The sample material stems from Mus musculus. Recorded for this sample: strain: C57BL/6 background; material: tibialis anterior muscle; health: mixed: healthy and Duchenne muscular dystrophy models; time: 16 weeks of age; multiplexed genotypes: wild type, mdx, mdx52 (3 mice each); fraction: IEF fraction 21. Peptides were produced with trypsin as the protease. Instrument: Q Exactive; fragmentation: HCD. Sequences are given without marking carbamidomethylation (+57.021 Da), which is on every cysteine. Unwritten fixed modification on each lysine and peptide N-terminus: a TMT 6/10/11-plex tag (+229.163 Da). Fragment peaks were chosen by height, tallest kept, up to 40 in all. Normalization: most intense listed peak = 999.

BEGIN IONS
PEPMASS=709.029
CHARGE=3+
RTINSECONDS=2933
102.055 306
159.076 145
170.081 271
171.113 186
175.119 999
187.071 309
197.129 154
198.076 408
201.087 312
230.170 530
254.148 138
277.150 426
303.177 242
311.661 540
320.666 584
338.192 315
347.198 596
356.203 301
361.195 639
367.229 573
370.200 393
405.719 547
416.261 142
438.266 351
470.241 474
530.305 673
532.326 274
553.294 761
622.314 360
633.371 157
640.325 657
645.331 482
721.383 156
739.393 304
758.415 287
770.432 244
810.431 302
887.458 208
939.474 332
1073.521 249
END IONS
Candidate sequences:
  HADSVAELGEQ[Deamidated]IDNLQR 99%
Modifications: deamidation on Q11; Chemical formula: C86[13C]4H146N25[15N]O33; Monoisotopic mass: 2124.0650 Da; Explained intensity: 81%; Bonds covered: 15 of 16; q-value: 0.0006; Neutral mass: 2124.065 Da
Peak labels: 102.055 immonium E, 159.076 internal AD-28, 171.113 internal VA, 175.119 y1, 187.071 internal AD, 201.087 internal AE, 230.170 intact tag, 277.150 b3^2+, 303.177 y2, 311.661 b4-18^2+, 320.666 b4^2+, 361.195 b5-18^2+, 367.229 b1, 370.200 b5^2+, 405.719 b6^2+, 416.261 y3, 438.266 b2, 470.241 b7^2+, 530.305 y4, 553.294 b3, 622.314 b4-18, 640.325 b4, 645.331 y5, 721.383 b5-18, 739.393 b5, 758.415 y6, 810.431 b6, 887.458 y7, 939.474 b7, 1073.521 y9